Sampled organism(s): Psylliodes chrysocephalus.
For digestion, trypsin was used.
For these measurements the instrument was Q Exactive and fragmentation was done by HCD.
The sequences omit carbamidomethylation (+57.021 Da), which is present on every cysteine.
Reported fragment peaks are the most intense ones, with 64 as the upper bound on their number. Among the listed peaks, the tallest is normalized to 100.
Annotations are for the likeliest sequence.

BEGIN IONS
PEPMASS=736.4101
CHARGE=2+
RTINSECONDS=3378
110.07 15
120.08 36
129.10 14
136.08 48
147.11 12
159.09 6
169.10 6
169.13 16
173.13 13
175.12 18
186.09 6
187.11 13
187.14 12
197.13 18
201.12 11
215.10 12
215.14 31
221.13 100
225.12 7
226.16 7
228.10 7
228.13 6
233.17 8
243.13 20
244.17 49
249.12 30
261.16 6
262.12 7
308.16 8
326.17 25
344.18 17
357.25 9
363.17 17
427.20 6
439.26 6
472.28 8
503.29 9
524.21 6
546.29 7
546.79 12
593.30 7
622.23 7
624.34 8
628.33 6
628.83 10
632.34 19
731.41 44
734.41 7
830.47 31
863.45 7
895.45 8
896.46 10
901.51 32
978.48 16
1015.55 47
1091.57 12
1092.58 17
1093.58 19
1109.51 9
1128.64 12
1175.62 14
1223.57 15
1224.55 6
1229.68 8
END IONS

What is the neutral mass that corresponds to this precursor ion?
Neutral mass = 2 × (m/z − 1.00728) = 1470.806 Da.

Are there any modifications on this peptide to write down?
None.

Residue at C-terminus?
Arginine, i.e. R.

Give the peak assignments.
y1 +R 175.12, y4 +QTV 503.29, y5 +E 632.34, y6 +V 731.41, y7 +V 830.47, y8 +A 901.51, y9 +N 1015.55, y10 +L 1128.64, y11 +T 1229.68, b2 +EL 243.13, b3 +T 344.18, b2-18 225.12, b3-18 326.17, b4-18 439.26, b6-18 624.34, a2 215.14

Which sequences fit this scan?
1. ELTLNAVVEQTVR (very strong, 99%)
Looks chimeric with: TFNMDEYVDIPK, charge 2, m/z 736.35; its peaks: y1 147.11, y2 244.17, b2 249.12, y3 357.25, b3 363.17, y4 472.28, y6 734.41, y7 863.45, y8 978.48, y9 1109.51, y10 1223.57